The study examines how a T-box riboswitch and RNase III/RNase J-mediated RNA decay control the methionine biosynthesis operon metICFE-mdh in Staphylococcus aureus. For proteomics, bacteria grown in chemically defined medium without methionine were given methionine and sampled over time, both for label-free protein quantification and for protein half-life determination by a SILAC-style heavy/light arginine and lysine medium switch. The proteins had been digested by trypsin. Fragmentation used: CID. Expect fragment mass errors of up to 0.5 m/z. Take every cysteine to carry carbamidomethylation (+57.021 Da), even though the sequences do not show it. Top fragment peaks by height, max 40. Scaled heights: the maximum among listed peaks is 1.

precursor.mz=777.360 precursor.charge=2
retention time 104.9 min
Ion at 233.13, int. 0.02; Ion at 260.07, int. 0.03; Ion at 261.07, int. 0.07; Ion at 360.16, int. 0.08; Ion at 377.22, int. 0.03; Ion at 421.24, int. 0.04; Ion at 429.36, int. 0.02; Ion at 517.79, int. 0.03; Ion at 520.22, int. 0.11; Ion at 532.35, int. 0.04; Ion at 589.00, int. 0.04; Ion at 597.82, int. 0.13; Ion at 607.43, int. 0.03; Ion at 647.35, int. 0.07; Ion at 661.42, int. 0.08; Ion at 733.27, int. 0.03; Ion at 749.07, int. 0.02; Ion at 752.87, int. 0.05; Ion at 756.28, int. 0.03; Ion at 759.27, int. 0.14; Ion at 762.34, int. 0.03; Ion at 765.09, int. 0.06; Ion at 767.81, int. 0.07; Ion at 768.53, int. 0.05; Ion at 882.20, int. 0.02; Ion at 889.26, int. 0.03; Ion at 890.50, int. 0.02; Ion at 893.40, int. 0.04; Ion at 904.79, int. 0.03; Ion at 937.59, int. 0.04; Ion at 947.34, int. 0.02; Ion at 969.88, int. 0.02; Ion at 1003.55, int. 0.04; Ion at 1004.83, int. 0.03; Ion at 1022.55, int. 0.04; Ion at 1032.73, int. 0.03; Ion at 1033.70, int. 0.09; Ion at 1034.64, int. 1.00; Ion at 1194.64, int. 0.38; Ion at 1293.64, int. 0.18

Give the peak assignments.
532.35 [y4], 661.42 [y5], 937.59 [y7], 1034.64 [y8], 517.79 [y8++], 1194.64 [y9], 597.82 [y9++], 1293.64 [y10], 647.35 [y10++], 261.07 [b2], 360.16 [b3], 520.22 [b4], 893.40 [b7], 1022.55 [b8], 762.34 [b6-H2O], 233.13 [a2], 768.53 [precursor-H2O++]

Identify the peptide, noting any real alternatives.
MEVCPYLEETFK[Label:13C(6)15N(2)] [0.99]

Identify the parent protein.
HTH hxlR-type domain-containing protein (NWMN_2027, A0A0H3K9R2), residues 2 to 13.

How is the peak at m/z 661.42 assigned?
Peak at m/z 661.42, assigned y5: the last 5 residues (EETFK), charge 1+.

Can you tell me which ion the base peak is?
For m/z 1034.64, the assignment is y8: the last 8 residues (PYLEETFK), charge 1+.